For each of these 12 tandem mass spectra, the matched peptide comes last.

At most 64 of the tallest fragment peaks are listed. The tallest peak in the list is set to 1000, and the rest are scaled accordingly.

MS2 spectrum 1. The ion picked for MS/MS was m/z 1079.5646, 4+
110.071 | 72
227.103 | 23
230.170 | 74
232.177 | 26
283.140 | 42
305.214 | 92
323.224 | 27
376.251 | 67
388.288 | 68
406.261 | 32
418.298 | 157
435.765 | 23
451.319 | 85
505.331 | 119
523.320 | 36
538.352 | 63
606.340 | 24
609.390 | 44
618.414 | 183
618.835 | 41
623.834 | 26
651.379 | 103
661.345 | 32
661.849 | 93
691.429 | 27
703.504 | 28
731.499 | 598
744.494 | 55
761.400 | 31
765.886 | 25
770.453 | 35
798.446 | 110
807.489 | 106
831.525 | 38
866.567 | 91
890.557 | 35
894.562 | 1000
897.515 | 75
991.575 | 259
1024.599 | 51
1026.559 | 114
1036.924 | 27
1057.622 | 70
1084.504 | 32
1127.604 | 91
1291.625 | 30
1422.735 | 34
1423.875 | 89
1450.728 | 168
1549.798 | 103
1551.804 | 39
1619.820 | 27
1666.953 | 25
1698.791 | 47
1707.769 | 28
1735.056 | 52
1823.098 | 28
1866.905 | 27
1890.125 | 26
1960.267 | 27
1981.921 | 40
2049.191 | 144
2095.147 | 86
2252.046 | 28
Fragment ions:
| m/z | ion |
|---|---|
| 451.319 | y1 |
| 538.352 | y2 |
| 609.390 | y3 |
| 807.489 | y5 |
| 991.575 | y7 |
| 1423.875 | y8 |
| 1735.056 | y11 |
| 1024.599 | y14(2+) |
| 376.251 | b1 |
| 523.320 | b2 |
| 651.379 | b3 |
| 798.446 | b4 |
| 897.515 | b5 |
| 1026.559 | b6 |
| 1127.604 | b7 |
| 661.345 | b9(2+) |
| 1450.728 | b10 |
| 1549.798 | b11 |
| 1698.791 | b12 |
| 623.834 | b8-H2O(2+) |
| 770.453 | a4 |
| 1422.735 | a10 |
| 283.140 | int PAN |
| 744.494 | int PTIK[+304.2071] |
| 110.071 | immonium H |
| 305.214 | intact tag |
Hits: {"[+304.2071]-AFQFVETHGEVC[+45.9877]PANWTPESPTIK[+304.2071]PSPTASK[+304.2071]": "probable, 90%"}

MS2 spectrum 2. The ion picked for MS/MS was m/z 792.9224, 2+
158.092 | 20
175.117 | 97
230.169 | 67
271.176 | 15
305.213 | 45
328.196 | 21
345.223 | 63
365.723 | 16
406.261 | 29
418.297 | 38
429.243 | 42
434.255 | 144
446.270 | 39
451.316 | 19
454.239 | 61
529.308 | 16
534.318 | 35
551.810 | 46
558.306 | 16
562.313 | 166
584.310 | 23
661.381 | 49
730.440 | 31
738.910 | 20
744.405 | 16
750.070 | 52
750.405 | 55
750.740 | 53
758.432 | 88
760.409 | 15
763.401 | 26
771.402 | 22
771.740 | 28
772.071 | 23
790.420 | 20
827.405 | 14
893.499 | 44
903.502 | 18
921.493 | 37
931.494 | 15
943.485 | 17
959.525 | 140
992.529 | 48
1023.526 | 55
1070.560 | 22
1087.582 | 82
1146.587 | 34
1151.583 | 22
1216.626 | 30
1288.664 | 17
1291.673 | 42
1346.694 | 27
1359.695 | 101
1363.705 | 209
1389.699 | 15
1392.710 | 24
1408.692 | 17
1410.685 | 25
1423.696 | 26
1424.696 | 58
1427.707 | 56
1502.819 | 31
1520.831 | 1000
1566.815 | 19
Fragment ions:
| m/z | ion |
|---|---|
| 175.117 | y1 |
| 345.223 | y3 |
| 446.270 | y4 |
| 827.405 | y7 |
| 1023.526 | y9 |
| 1151.583 | y10 |
| 434.255 | b1 |
| 562.313 | b2 |
| 758.432 | b4 |
| 921.493 | b5 |
| 992.529 | b6 |
| 158.092 | y1-NH3 |
| 271.176 | y2-NH3 |
| 328.196 | y3-NH3 |
| 429.243 | y4-NH3 |
| 529.308 | y5-CH4SO |
| 763.401 | y7-CH4SO |
| 959.525 | y9-CH4SO |
| 1087.582 | y10-CH4SO |
| 1392.710 | b10-H2O |
| 406.261 | a1 |
| 534.318 | a2 |
| 730.440 | a4 |
| 893.499 | a5 |
| 305.213 | intact tag |
Hits: {"[TMTpro]-EQPVYAM[Oxidation]TGLR": "secure, 99%"}
Monoisotopic mass: 1583.8302 Da
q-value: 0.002
Source protein: Acylglycerol kinase, mitochondrial (Agk, Q9ESW4)
Protein positions: 200-210

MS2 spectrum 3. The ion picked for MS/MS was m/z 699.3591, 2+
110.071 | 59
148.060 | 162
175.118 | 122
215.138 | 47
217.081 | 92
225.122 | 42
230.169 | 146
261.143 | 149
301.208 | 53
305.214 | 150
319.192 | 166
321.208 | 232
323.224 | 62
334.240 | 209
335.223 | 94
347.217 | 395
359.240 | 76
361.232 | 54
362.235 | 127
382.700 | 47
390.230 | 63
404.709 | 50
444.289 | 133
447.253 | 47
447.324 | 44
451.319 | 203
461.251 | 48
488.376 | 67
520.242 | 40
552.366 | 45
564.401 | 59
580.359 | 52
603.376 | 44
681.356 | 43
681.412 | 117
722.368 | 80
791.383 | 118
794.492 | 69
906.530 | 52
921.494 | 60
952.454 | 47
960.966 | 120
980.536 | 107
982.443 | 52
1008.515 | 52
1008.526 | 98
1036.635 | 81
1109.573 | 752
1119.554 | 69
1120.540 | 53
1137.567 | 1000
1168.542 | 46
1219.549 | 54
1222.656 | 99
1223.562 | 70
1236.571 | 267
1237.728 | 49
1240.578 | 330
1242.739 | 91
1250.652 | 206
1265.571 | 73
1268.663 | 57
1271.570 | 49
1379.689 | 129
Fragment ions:
| m/z | ion |
|---|---|
| 148.060 | y1 |
| 261.143 | y2 |
| 404.709 | b4(2+) |
| 921.494 | b5 |
| 461.251 | b5(2+) |
| 1008.526 | b6 |
| 1137.567 | b7 |
| 1250.652 | b8 |
| 791.383 | b4-NH3 |
| 1119.554 | b7-H2O |
| 1120.540 | b7-NH3 |
| 980.536 | a6 |
| 1109.573 | a7 |
| 1222.656 | a8 |
| 305.214 | intact tag |
Hits: {"[+304.2071]-RPC[+45.9877]TLSELE": "probable, 90%"}
Source protein: Prolyl 4-hydroxylase subunit alpha-1 (P4ha1, Q60715)
Protein positions: 526-534

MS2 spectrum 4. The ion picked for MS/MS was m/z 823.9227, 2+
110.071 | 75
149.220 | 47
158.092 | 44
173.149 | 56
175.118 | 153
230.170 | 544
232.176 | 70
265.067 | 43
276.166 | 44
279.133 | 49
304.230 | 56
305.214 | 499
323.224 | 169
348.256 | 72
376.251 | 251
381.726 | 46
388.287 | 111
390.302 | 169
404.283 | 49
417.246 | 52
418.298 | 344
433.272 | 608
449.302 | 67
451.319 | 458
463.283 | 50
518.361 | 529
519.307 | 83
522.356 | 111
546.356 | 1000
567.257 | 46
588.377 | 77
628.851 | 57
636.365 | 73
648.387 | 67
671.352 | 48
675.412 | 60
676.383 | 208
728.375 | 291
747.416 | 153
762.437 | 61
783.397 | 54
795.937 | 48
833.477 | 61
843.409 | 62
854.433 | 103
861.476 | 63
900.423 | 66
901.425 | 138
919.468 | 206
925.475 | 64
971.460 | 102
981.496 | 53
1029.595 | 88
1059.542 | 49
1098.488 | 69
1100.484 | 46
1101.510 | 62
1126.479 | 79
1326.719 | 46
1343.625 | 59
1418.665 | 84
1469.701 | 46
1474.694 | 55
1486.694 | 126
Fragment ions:
| m/z | ion |
|---|---|
| 451.319 | y1 |
| 522.356 | y2 |
| 671.352 | y3 |
| 728.375 | y4 |
| 843.409 | y5 |
| 900.423 | y6 |
| 971.460 | y7 |
| 418.298 | b1 |
| 676.383 | b3 |
| 747.416 | b4 |
| 919.468 | b6 |
| 390.302 | a1 |
| 648.387 | a3 |
| 305.214 | intact tag |
Hits: {"[+304.2071]-LEEAGDGC[+45.9877]AK[+304.2071]": "probable, 90%"}

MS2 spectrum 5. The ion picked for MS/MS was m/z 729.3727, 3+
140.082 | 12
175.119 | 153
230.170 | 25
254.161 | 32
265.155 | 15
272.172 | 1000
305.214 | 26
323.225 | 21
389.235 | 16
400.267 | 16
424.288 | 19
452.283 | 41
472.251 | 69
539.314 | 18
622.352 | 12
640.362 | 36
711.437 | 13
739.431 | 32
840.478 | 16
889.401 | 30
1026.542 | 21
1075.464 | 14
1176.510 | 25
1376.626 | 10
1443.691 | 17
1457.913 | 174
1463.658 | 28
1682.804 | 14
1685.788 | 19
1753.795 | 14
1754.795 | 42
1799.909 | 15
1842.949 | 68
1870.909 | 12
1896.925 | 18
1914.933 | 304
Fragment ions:
| m/z | ion |
|---|---|
| 175.119 | y1 |
| 272.172 | y2 |
| 452.283 | b1 |
| 539.314 | b2 |
| 640.362 | b3 |
| 739.431 | b4 |
| 840.478 | b5 |
| 1026.542 | b7 |
| 1443.691 | b12 |
| 1799.909 | b15 |
| 1914.933 | b16 |
| 254.161 | y2-H2O |
| 622.352 | b3-H2O |
| 1896.925 | b16-H2O |
| 424.288 | a1 |
| 711.437 | a4 |
| 472.251 | int DTVR |
| 305.214 | intact tag |
Hits: {"[TMTpro]-FSTVTGESGSADTVRDPR": "secure, 99%"}
Monoisotopic mass: 2185.0936 Da
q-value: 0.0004
Source protein: Catalase (Cat, P24270)
Protein positions: 113-130

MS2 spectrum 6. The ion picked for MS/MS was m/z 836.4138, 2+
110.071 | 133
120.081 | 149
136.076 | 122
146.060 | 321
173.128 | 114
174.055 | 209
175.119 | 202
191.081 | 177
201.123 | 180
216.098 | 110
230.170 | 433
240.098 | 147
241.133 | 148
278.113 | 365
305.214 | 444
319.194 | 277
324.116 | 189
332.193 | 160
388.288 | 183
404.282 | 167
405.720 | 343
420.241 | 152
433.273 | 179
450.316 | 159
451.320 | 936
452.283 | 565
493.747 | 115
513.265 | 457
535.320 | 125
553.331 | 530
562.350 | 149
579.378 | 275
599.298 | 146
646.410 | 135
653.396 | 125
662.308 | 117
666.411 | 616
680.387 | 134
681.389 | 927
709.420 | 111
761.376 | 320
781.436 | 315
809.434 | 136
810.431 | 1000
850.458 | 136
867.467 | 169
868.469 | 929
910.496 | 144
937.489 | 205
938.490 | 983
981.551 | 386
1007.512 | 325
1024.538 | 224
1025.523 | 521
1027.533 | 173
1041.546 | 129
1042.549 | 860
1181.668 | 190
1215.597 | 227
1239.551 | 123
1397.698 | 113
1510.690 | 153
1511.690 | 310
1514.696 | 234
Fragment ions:
| m/z | ion |
|---|---|
| 175.119 | y1 |
| 324.116 | y2 |
| 1239.551 | y9 |
| 433.273 | b1 |
| 709.420 | b3 |
| 120.081 | immonium F |
| 136.076 | immonium Y |
| 305.214 | intact tag |
Hits: {"[+304.2071]-QYLFSLYEC[+45.9877]R": "probable, 90%"}
Source protein: 26S proteasome non-ATPase regulatory subunit 6 (Psmd6, Q99JI4)
Protein positions: 258-267

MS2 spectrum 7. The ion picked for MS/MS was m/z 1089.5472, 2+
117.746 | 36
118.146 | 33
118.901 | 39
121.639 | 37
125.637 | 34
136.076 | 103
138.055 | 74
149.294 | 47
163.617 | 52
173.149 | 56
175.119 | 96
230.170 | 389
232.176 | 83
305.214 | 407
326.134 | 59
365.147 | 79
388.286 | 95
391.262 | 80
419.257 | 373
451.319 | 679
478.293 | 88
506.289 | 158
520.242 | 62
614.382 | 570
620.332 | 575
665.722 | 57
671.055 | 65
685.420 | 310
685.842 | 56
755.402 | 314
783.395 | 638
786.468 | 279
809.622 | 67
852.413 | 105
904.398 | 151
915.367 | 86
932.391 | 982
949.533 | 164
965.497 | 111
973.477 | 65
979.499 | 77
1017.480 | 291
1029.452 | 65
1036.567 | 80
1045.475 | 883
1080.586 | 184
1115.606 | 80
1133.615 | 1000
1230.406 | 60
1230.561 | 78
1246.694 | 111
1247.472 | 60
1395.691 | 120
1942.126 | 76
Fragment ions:
| m/z | ion |
|---|---|
| 451.319 | y1 |
| 614.382 | y2 |
| 685.420 | y3 |
| 786.468 | y4 |
| 949.533 | y5 |
| 1036.567 | y6 |
| 1133.615 | y7 |
| 1246.694 | y8 |
| 1395.691 | y9 |
| 419.257 | b1 |
| 506.289 | b2 |
| 620.332 | b3 |
| 783.395 | b4 |
| 932.391 | b5 |
| 1045.475 | b6 |
| 1115.606 | y7-H2O |
| 915.367 | b5-NH3 |
| 391.262 | a1 |
| 478.293 | a2 |
| 755.402 | a4 |
| 904.398 | a5 |
| 1017.480 | a6 |
| 365.147 | int SNY |
| 520.242 | int PSYTA |
| 136.076 | immonium Y |
| 305.214 | intact tag |
Hits: {"[+304.2071]-NSNYC[+45.9877]LPSYTAYK[+304.2071]": "probable, 90%"}
Source protein: Ubiquitin carboxyl-terminal hydrolase 15 (Usp15, Q8R5H1)
Protein positions: 260-272

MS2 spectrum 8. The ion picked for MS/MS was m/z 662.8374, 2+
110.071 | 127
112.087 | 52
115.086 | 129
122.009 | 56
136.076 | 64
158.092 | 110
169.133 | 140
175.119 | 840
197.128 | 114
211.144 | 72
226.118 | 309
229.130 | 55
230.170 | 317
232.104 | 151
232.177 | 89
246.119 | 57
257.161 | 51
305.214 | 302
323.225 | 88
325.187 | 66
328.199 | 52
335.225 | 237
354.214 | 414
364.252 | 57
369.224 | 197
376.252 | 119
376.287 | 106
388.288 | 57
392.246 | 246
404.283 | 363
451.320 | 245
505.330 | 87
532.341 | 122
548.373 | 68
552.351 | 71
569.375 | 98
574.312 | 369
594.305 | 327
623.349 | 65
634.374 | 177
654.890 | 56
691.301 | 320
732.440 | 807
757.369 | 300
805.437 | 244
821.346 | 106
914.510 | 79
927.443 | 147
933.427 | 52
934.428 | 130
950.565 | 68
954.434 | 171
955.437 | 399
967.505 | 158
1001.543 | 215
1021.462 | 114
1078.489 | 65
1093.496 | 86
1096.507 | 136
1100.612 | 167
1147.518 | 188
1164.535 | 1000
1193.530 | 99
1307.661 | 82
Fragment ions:
| m/z | ion |
|---|---|
| 175.119 | y1 |
| 691.301 | y7 |
| 933.427 | y9 |
| 392.246 | b1 |
| 505.330 | b2 |
| 634.374 | b3 |
| 805.437 | b6 |
| 954.434 | b7 |
| 158.092 | y1-NH3 |
| 257.161 | y2-NH3 |
| 354.214 | y3-NH3 |
| 364.252 | a1 |
| 112.087 | immonium R-NH3 |
| 305.214 | intact tag |
Hits: {"[+304.2071]-SLEGGGC[+45.9877]PVR": "probable, 90%"}
Source protein: FH1/FH2 domain-containing protein 1 (Fhod1, Q6P9Q4)
Protein positions: 370-379

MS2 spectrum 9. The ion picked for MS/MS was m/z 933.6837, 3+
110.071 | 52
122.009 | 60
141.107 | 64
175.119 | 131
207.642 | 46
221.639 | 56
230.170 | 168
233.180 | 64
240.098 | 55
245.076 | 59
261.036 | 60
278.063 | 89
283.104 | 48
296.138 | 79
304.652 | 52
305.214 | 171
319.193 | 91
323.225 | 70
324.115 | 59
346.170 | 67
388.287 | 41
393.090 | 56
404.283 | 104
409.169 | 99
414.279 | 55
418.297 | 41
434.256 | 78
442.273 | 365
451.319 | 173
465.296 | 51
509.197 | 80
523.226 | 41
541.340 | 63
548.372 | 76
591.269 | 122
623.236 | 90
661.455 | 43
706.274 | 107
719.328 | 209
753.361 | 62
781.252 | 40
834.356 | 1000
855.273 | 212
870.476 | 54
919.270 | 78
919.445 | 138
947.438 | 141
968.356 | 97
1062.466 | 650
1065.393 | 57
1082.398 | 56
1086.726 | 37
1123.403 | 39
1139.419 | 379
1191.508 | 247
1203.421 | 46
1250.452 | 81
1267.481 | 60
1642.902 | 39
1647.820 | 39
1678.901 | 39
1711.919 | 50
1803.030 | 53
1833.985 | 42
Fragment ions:
| m/z | ion |
|---|---|
| 175.119 | y1 |
| 324.115 | y2 |
| 509.197 | y4 |
| 623.236 | y5 |
| 919.270 | y7 |
| 1203.421 | y10 |
| 442.273 | b1 |
| 221.639 | b1(2+) |
| 591.269 | b2 |
| 296.138 | b2(2+) |
| 719.328 | b3 |
| 834.356 | b4 |
| 947.438 | b5 |
| 1062.466 | b6 |
| 1191.508 | b7 |
| 706.274 | y6-CH4SO |
| 855.273 | y7-CH4SO |
| 968.356 | y8-CH4SO |
| 1082.398 | y9-CH4SO |
| 1139.419 | y10-CH4SO |
| 1267.481 | y11-CH4SO |
| 409.169 | b4-NH3(2+) |
| 523.226 | b6-NH3(2+) |
| 414.279 | a1 |
| 919.445 | a5 |
| 245.076 | int DE |
| 278.063 | int C[+45.9877]Q |
| 393.090 | int C[+45.9877]QD |
| 110.071 | immonium H |
| 305.214 | intact tag |
Hits: {"[+304.2071]-HC[+45.9877]QDIDEC[+45.9877]QQGNLC[+45.9877]M[+15.9949]NGQC[+45.9877]R": "probable, 90%"}
Source protein: Latent-transforming growth factor beta-binding protein 1 (Ltbp1, Q8CG19)
Protein positions: 1068-1087

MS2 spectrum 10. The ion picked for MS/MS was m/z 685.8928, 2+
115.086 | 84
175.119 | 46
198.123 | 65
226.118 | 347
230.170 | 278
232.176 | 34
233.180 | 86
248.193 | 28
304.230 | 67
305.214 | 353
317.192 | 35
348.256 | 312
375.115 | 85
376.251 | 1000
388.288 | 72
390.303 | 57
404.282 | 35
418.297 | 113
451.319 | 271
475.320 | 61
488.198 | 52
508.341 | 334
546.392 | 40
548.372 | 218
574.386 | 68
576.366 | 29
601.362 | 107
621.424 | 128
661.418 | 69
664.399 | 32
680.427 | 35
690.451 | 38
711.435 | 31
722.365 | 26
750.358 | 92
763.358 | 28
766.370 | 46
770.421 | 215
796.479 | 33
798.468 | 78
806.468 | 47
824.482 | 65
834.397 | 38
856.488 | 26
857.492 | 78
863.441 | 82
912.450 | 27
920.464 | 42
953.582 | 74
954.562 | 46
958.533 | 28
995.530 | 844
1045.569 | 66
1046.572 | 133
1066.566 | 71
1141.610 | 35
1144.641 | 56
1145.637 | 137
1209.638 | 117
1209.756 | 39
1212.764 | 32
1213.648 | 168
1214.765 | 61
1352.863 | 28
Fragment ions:
| m/z | ion |
|---|---|
| 451.319 | y1 |
| 508.341 | y2 |
| 621.424 | y3 |
| 770.421 | y4 |
| 995.530 | y6 |
| 376.251 | b1 |
| 601.362 | b3 |
| 750.358 | b4 |
| 863.441 | b5 |
| 920.464 | b6 |
| 348.256 | a1 |
| 722.365 | a4 |
| 198.123 | int PQ-CO |
| 226.118 | int PQ |
| 375.115 | int PQC[+45.9877] |
| 488.198 | int PQC[+45.9877]L |
| 305.214 | intact tag |
Hits: {"[+304.2071]-APQC[+45.9877]LGK[+304.2071]": "probable, 90%"}
Source protein: Heterogeneous nuclear ribonucleoprotein U (Hnrnpu, Q8VEK3)
Protein positions: 535-541

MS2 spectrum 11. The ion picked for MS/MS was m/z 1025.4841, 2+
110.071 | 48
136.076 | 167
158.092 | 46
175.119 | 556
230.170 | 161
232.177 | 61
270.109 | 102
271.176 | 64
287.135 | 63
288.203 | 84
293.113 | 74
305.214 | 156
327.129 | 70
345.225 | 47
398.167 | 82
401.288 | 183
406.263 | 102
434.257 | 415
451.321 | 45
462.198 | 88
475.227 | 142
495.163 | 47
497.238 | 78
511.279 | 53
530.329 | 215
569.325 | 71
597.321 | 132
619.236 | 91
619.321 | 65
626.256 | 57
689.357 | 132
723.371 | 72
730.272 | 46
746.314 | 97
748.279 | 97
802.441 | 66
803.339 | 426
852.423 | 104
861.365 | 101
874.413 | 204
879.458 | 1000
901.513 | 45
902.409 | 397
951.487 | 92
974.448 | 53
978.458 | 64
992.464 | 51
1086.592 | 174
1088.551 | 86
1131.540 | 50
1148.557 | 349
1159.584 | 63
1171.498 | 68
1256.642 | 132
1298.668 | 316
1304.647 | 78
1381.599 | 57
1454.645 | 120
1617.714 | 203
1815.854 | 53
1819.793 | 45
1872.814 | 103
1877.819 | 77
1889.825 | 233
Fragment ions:
| m/z | ion |
|---|---|
| 175.119 | y1 |
| 288.203 | y2 |
| 401.288 | y3 |
| 530.329 | y4 |
| 879.458 | y7 |
| 1148.557 | y10 |
| 1304.647 | y12 |
| 434.257 | b1 |
| 597.321 | b2 |
| 746.314 | b3 |
| 803.339 | b4 |
| 902.409 | b5 |
| 1171.498 | b8 |
| 158.092 | y1-NH3 |
| 271.176 | y2-NH3 |
| 1131.540 | y10-NH3 |
| 406.263 | a1 |
| 569.325 | a2 |
| 874.413 | a5 |
| 270.109 | int PGD |
| 293.113 | int YE |
| 327.129 | int PGDG |
| 619.236 | int PGDGYE |
| 136.076 | immonium Y |
| 305.214 | intact tag |
Hits: {"[+304.2071]-EYC[+45.9877]GVPGDGYEELIR": "probable, 90%"}
Source protein: Protein AMBP (Ambp, Q07456)
Protein positions: 334-348

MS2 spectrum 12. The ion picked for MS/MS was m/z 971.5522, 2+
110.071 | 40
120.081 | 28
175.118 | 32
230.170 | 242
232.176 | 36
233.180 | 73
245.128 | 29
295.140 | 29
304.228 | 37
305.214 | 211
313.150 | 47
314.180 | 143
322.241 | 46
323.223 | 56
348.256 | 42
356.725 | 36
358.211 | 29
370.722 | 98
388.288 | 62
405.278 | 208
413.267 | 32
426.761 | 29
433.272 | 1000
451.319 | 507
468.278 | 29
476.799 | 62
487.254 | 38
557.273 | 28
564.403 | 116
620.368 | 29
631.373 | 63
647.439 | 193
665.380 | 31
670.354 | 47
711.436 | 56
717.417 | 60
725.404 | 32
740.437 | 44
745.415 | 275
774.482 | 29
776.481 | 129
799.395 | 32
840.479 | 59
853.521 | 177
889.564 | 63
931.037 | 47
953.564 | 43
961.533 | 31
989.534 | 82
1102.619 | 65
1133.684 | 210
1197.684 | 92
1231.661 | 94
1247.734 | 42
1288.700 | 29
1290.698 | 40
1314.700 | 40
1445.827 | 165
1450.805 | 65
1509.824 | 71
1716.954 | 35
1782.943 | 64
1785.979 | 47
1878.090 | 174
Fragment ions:
| m/z | ion |
|---|---|
| 451.319 | y1 |
| 564.403 | y2 |
| 711.436 | y3 |
| 840.479 | y4 |
| 953.564 | y5 |
| 1197.684 | y7 |
| 1509.824 | y10 |
| 433.272 | b1 |
| 631.373 | b3 |
| 745.415 | b4 |
| 989.534 | b6 |
| 1102.619 | b7 |
| 1231.661 | b8 |
| 647.439 | y3-CH4SO |
| 776.481 | y4-CH4SO |
| 889.564 | y5-CH4SO |
| 468.278 | y5-H2O(2+) |
| 1133.684 | y7-CH4SO |
| 1247.734 | y8-CH4SO |
| 1445.827 | y10-CH4SO |
| 1314.700 | b9-CH4SO |
| 405.278 | a1 |
| 717.417 | a4 |
| 245.128 | int PF |
| 295.140 | int PTN-H2O |
| 313.150 | int PTN |
| 358.211 | int PFL |
| 487.254 | int PFLE |
| 557.273 | int PTNPF |
| 670.354 | int PTNPFL |
| 120.081 | immonium F |
| 305.214 | intact tag |
Hits: {"[TMTpro]-QPTNPFLEM[Oxidation]IK[TMTpro]": "secure, 99%"}
Monoisotopic mass: 1941.0891 Da
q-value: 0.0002
Source protein: Sister chromatid cohesion protein PDS5 homolog B (Pds5b, Q4VA53)
Protein positions: 592-602

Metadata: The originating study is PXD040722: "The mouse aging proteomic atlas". Taxonomy: Mus musculus. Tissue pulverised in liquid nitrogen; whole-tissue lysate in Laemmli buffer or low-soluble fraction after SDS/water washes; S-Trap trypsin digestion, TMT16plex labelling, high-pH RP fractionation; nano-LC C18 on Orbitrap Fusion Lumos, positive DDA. Proteins were proteolysed with trypsin. Spectra from Orbitrap Fusion Lumos.